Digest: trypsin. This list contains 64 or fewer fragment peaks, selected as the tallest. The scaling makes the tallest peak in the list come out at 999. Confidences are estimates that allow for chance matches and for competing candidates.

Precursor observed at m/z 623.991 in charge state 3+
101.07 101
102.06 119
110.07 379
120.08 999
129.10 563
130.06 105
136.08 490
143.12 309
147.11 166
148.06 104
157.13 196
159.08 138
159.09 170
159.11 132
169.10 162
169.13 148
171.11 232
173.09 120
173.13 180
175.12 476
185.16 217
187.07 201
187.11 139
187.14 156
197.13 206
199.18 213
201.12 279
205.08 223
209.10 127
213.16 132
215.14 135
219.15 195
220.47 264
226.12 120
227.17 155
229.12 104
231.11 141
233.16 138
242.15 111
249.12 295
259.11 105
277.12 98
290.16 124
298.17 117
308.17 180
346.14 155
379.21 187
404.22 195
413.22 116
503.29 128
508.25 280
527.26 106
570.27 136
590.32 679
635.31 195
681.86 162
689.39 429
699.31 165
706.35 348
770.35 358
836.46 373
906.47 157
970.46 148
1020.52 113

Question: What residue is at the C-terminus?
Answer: Arginine (R).

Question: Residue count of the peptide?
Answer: Number of residues: 17.

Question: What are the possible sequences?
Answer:
1. GIHAEPWDKFVSVATGR, 0.99

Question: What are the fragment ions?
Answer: 102.06 = imm(E) | 110.07 = imm(H) | 120.08 = imm(F) | 143.12 = a2 | 159.09 = imm(W) | 171.11 = b2 | 175.12 = y1 | 290.16 = b3-H2O | 308.17 = b3 | 379.21 = b4 | 404.22 = y4 | 503.29 = y5 | 508.25 = b5 | 527.26 = internal-PWDK | 590.32 = y6 | 681.86 = y12 2+ | 689.39 = y7 | 836.46 = y8

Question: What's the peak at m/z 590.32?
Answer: The peak at m/z 590.32 is y6: the last 6 residues (SVATGR), charge 1+.